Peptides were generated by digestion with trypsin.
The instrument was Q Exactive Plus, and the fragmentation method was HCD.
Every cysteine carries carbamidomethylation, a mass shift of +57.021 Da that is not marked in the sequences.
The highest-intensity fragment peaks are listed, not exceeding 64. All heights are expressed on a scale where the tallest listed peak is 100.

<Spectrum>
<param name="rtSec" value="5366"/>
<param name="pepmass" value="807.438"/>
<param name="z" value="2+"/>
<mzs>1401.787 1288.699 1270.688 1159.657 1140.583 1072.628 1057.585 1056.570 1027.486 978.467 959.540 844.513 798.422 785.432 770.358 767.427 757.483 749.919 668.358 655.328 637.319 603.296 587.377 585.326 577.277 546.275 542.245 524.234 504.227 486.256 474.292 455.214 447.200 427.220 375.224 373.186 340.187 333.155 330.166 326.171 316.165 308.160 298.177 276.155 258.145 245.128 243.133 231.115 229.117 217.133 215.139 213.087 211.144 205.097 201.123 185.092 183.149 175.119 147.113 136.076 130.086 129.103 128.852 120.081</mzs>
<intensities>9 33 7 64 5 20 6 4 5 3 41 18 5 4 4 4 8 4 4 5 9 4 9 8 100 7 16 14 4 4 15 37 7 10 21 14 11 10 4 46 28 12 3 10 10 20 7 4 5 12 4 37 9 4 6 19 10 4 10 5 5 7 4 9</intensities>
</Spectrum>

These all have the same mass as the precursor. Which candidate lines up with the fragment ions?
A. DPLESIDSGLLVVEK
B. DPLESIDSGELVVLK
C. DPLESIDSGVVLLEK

A
The counts of b and y ions that match are 21 for A, 15 for B and 16 for C.

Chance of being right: 99%
Annotated peaks:
y1-H2O: 129.103
y1-NH3: 130.086
y1: 147.113
int(PL-CO): 183.149
a2: 185.092
int(SI): 201.123
int(PL): 211.144
b2: 213.087
int(LE-CO): 215.139
int(ID): 229.117
int(LE): 243.133
y2-H2O: 258.145
y2: 276.155
a3: 298.177
b3-H2O: 308.160
b3: 326.171
int(LES): 330.166
int(PLE): 340.187
y3: 375.224
a4: 427.220
b4: 455.214
y4: 474.292
b5-H2O: 524.234
b5: 542.245
y5: 587.377
b6-H2O: 637.319
b6: 655.328
y14^2+: 749.919
y7: 757.483
b7: 770.358
precursor-H2O^2+: 798.422
y8: 844.513
y9: 959.540
b10: 1027.486
y10: 1072.628
b11: 1140.583
y11: 1159.657
y12-H2O: 1270.688
y12: 1288.699
y13: 1401.787